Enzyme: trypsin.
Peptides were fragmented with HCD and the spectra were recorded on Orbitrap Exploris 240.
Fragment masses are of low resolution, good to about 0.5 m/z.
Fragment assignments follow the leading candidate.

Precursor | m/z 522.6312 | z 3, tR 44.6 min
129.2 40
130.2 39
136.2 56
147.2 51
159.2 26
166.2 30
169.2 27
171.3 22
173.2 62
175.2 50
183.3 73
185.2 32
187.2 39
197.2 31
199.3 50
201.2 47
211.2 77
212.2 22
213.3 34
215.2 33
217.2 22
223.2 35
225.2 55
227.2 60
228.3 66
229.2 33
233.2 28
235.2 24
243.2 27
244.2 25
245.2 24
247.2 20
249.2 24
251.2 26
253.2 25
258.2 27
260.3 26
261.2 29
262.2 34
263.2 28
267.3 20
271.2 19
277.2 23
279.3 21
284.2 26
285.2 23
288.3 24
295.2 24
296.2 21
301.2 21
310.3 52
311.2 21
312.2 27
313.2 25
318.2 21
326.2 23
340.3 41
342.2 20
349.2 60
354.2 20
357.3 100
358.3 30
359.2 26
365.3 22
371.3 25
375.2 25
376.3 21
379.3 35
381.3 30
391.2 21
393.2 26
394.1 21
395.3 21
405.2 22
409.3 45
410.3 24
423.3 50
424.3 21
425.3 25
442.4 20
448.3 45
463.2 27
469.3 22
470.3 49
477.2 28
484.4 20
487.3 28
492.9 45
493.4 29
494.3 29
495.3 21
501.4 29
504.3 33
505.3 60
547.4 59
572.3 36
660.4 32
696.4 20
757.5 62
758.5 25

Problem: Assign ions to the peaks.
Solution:
147.2	y1
262.2	y2
349.2	y3
448.3	y4
547.4	y5
660.4	y6
757.5	y7
379.3	y7++
228.3	b2
357.3	b3
470.3	b4
696.4	b6
358.3	b3 M+1
758.5	y7 M+1

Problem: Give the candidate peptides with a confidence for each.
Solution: VQEIPELPLVVSDK
Conf.: secure, 99%

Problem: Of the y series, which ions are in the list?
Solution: y1, y2, y3, y4, y5, y6 and y7.

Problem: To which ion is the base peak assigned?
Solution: The annotation at m/z 357.3 is b3, which stands for the first 3 residues (VQE), charge 1+.

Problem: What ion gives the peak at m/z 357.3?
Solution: The peak at m/z 357.3 belongs to b3, i.e. the first 3 residues (VQE), charge 1+.